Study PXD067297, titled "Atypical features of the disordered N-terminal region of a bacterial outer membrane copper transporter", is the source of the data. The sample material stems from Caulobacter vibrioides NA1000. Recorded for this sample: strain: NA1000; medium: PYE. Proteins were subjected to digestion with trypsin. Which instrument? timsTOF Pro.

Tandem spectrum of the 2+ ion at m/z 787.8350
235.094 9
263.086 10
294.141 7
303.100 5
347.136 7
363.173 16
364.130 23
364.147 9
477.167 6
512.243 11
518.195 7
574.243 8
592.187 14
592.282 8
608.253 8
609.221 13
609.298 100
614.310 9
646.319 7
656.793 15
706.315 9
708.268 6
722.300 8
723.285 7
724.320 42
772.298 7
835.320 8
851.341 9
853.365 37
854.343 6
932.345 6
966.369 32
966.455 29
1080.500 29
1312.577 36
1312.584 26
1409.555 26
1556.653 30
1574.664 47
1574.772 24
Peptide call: MMTMNLEDPHQVE
Assignment confidence: 99%
Alternative assignments: none in contention
Modified residues: none; Molecular formula: C64H103N17O23S3; Theoretical neutral mass: 1573.6575 Da; Precursor error: -1.3 ppm; Cleavages seen: 8 of 12; From protein: Chemotaxis motA protein (motA, A0A0H3C5K4); Species: Caulobacter vibrioides; Observed mass: 1573.655 Da; Termini: one end was not made by the enzyme
Labelled peaks:
y4	512.24
y5 +P	609.30
y6 +D	724.32
y7 +E	853.37
y8 +L	966.46
y9 +N	1080.50
y11 +TM	1312.58
y11++	656.79
b2 +MM	263.09
b3 +T	364.13
b5 +MN	609.22
b6 +L	722.30
b7 +E	851.34
b8 +D	966.37
y6-H2O	706.32
b4-H2O	477.17
b5-NH3	592.19
a2	235.09
precursor	1574.66
int TMN	347.14
int PHQ	363.17